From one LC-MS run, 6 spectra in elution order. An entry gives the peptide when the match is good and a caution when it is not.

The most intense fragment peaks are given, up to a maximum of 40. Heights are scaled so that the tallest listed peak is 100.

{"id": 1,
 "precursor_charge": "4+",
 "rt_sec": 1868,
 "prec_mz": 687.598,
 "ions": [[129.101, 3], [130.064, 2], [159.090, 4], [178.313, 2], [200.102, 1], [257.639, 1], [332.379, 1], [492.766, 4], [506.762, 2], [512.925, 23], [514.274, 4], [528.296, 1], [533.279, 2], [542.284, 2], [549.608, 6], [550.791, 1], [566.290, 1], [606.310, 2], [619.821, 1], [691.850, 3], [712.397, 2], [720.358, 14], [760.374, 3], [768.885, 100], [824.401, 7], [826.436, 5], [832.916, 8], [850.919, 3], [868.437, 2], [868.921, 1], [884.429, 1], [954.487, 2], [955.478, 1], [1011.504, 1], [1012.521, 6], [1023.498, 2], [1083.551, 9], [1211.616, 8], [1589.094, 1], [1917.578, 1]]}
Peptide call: KPGQTTVGGWAQPGGSARPGGSAQPANGR
Match probability: 0.90
Chemical formula: C115H183N41O38
Peaks accounted for: 159.09: Imm-W, 200.10: AQ internal, 257.64: y5²⁺, 506.76: b10²⁺, 512.93: y17³⁺, 514.27: y5, 533.28: b11-H2O²⁺, 542.28: b11²⁺, 606.31: b12²⁺, 619.82: y13²⁺, 691.85: y15²⁺, 712.40: b7, 720.36: y16²⁺, 760.37: y17-NH3²⁺, 768.89: y17²⁺, 824.40: y18-NH3²⁺, 826.44: b9, 832.92: y18²⁺, 868.44: y19²⁺, 1011.50: y11, 1012.52: b10, 1083.55: b11, 1211.62: b12

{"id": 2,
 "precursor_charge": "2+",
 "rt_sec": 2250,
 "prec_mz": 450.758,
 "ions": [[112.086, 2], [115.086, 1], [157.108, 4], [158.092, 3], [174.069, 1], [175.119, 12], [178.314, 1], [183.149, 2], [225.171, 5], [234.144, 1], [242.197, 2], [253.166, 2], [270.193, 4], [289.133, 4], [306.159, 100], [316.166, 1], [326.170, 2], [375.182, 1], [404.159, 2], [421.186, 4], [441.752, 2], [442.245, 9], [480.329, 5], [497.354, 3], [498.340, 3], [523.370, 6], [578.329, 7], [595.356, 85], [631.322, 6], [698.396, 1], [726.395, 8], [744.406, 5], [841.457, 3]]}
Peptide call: RLPLDMR
Match probability: 0.98
Chemical formula: C38H69N13O10S
Peaks accounted for: 112.09: Imm-R-NH3, 157.11: y1-H2O, 158.09: y1-NH3, 175.12: y1, 242.20: a2, 253.17: b2-NH3, 270.19: b2, 289.13: y2-NH3, 306.16: y2, 316.17: y5²⁺, 326.17: PLD internal, 404.16: y3-NH3, 421.19: y3, 441.75: parent-H2O²⁺, 442.25: parent-NH3²⁺, 480.33: b4, 578.33: b5-NH3, 595.36: b5, 631.32: y5, 698.40: a6, 726.40: b6, 744.41: y6

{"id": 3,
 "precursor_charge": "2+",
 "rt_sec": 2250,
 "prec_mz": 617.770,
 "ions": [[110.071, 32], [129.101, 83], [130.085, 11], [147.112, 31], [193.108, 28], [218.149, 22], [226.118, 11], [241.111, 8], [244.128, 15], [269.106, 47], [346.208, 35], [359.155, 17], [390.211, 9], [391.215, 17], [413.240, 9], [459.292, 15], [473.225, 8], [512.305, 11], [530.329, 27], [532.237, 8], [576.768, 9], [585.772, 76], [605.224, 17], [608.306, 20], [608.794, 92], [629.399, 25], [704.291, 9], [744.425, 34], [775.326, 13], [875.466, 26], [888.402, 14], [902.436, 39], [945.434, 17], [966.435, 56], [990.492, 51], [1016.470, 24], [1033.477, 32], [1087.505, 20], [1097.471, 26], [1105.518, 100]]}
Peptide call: HMSEWELM[Oxidation]R
Match probability: 0.90
Chemical formula: C52H79N15O16S2
Peaks accounted for: 110.07: Imm-H, 241.11: a2, 269.11: b2, 585.77: parent-CH4SO²⁺, 902.44: y7-CH4SO, 966.44: y7, 1033.48: y8-CH4SO, 1097.47: y8
Another precursor seems to contribute: KDDMDVALGAAK [z=2] - 147.11: y1, 218.15: y2, 244.13: b2, 346.21: y4, 359.16: b3, 459.29: y5, 530.33: y6, 605.22: b5, 629.40: y7, 704.29: b6, 744.43: y8, 775.33: b7, 875.47: y9, 945.43: b9, 990.49: y10, 1016.47: b10, 1087.51: b11, 1105.52: y11

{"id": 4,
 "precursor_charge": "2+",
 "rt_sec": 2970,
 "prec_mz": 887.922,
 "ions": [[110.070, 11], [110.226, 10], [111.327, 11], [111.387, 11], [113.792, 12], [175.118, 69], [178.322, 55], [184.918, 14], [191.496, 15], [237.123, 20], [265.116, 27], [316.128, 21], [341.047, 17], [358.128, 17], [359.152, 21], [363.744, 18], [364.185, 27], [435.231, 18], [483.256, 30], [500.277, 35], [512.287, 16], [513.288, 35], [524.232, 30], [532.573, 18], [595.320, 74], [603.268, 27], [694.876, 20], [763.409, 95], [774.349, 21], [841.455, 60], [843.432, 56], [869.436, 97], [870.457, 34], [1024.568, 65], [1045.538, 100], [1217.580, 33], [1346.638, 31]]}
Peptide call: EWLEGDPGQPAPPPER
Match probability: 0.45
Alternative assignments: EWIEGDPGQPAPPPER 0.45
Peaks accounted for (best match): 175.12: y1, 316.13: b2, 595.32: y5, 763.41: y7, 1045.54: y10, 1217.58: y12, 1346.64: y13

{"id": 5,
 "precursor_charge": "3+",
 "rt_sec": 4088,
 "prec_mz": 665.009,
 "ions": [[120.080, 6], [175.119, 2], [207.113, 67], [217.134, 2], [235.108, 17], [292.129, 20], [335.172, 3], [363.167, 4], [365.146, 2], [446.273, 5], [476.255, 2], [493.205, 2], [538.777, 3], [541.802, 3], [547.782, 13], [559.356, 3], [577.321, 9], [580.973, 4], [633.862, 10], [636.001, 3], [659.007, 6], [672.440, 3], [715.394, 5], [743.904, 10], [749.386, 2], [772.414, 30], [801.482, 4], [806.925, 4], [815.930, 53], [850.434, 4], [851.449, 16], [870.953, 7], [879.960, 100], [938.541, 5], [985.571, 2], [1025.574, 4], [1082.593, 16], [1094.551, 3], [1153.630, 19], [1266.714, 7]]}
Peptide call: SFGASGGYIAGSHELISALR
Match probability: 0.99
Chemical formula: C88H137N25O28
Peaks accounted for: 120.08: Imm-F, 175.12: y1, 207.11: a2, 235.11: b2, 292.13: b3, 335.17: a4, 363.17: b4, 365.15: SGGY internal, 446.27: y4, 541.80: y10²⁺, 559.36: y5, 577.32: y11²⁺, 633.86: y12²⁺, 636.00: y19³⁺, 659.01: parent-H2O³⁺, 672.44: y6, 715.39: y13²⁺, 743.90: y14²⁺, 772.41: y15²⁺, 801.48: y7, 806.93: y16-H2O²⁺, 815.93: y16²⁺, 851.45: y17²⁺, 870.95: y18-H2O²⁺, 879.96: y18²⁺, 938.54: y8, 1025.57: y9, 1082.59: y10, 1153.63: y11, 1266.71: y12

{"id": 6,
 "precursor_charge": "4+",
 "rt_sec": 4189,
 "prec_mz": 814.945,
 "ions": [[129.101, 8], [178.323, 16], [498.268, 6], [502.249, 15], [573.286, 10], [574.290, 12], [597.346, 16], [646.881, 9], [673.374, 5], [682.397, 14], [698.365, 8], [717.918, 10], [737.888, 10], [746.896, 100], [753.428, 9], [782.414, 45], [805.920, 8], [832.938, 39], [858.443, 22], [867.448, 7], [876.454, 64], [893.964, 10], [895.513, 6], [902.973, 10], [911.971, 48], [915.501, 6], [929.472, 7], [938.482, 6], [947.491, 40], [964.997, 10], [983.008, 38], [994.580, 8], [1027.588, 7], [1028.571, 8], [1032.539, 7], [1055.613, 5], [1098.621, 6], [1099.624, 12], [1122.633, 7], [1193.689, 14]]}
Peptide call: KLPLTVENVQAVAAASTAPPAGSLAVPQDERR
Match probability: 0.90
Chemical formula: C141H238N42O46; Source protein: ubiquitinyl hydrolase 1 (FGENESH: predicted gene_3.166, A0A0K3C824); Protein positions: 766-797
Peaks accounted for: 498.27: y14³⁺, 597.35: b11²⁺, 646.88: b12²⁺, 682.40: b13²⁺, 698.37: y13²⁺, 717.92: b14²⁺, 737.89: y14-H2O²⁺, 746.90: y14²⁺, 753.43: b15²⁺, 782.41: y15²⁺, 832.94: y16²⁺, 867.45: y17-H2O²⁺, 876.45: y17²⁺, 902.97: y18-H2O²⁺, 911.97: y18²⁺, 938.48: y19-H2O²⁺, 947.49: y19²⁺, 983.01: y20²⁺, 1032.54: y21²⁺, 1193.69: b11

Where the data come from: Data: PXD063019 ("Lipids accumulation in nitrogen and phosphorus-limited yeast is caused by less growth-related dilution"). Species in the dataset: Yarrowia lipolytica and Rhodotorula toruloides. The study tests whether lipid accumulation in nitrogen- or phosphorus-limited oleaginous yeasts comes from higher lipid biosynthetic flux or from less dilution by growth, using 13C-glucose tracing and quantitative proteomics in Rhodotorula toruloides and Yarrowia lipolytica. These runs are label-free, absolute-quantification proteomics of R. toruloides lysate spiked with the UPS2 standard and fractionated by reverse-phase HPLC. Protein digestion was performed with trypsin. Precursors were fragmented using HCD.